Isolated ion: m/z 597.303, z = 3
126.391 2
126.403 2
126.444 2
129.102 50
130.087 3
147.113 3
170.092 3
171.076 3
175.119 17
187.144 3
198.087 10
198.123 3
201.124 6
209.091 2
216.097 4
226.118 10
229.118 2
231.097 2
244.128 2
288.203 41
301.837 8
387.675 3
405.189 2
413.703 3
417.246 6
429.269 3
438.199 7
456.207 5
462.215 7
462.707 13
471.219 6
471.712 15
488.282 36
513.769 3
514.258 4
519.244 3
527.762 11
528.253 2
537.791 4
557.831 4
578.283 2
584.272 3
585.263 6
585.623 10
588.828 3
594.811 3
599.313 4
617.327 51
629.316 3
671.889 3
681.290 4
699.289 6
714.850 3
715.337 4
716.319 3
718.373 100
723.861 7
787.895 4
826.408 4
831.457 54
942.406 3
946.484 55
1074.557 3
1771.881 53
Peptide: QSKEENKDLTEAEIR, very strong
Mods: none
Formula: C73H124N22O30
Matched intensity: 68%
Cleavages seen: 12 of 14
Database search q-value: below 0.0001
Order not shown by the fragments: Q1-S2
Annotation: 175.119 y1; 288.203 y2; 417.246 y3; 488.282 y4; 617.327 y5; 718.373 y6; 831.457 y7; 946.484 y8; 537.791 y9²⁺; 594.811 y10²⁺; 723.861 y12²⁺; 787.895 y13²⁺; 216.097 b2; 716.319 b6; 599.313 y5-H2O; 714.850 y12-H2O²⁺; 715.337 y12-NH3²⁺; 198.087 b2-H2O; 456.207 b4-NH3; 584.272 b5-H2O; 699.289 b6-NH3; 826.408 b7-H2O; 413.703 b7-H2O²⁺; 942.406 b8-NH3; 471.219 b8-H2O²⁺; 471.712 b8-NH3²⁺; 527.762 b9-H2O²⁺; 528.253 b9-NH3²⁺; 578.283 b10-H2O²⁺; 201.124 internal DL-CO; 229.118 internal DL; 231.097 internal TE; 244.128 internal KD

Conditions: The sample was prepared from Sordaria macrospora. The sample: strain: R19027 (wild type); genotype: wild type; genome: PRJNA391581; material: mycelium; time: 7 days; medium: BMM liquid medium; method: trypsin digestion, pH 8. The peptides come from proteins digested with trypsin.